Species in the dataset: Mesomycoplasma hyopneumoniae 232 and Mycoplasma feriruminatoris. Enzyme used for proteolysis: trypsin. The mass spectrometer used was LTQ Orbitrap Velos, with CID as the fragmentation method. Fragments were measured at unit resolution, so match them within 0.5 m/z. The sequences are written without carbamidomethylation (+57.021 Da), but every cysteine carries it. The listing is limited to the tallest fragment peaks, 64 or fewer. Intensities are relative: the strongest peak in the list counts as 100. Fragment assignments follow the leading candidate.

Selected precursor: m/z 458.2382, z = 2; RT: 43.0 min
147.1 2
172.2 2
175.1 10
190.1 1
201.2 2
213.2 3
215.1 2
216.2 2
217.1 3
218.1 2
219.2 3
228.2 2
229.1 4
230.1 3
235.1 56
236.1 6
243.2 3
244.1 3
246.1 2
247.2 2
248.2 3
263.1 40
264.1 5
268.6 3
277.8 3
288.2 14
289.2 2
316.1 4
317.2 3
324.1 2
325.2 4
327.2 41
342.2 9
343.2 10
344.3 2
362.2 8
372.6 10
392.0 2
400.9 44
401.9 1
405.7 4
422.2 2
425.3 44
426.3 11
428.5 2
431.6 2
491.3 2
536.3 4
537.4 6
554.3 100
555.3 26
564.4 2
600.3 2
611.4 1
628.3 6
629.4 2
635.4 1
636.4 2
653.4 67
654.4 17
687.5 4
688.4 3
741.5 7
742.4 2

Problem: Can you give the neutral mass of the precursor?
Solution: It comes to 914.462 Da, via (m/z − 1.00728) × 2.

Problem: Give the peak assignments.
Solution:
175.1 y1
288.2 y2
425.3 y3
554.3 y4
653.4 y5
327.2 y5(2+)
400.9 y6(2+)
263.1 b2
362.2 b3
491.3 b4
628.3 b5
741.5 b6
536.3 y4-18
636.4 y5-17
235.1 a2
600.3 a5
426.3 y3 13C
555.3 y4 13C
629.4 b5 13C
654.4 y5 13C
742.4 b6 13C

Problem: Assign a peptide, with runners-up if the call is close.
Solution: DFVEHIR [0.99]

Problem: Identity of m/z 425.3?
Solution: Assignment for m/z 425.3: y3, i.e. the last 3 residues (HIR), charge 1+.

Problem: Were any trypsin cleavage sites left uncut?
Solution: None present.

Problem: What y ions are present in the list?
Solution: y1, y2, y3, y4, y5 and y6.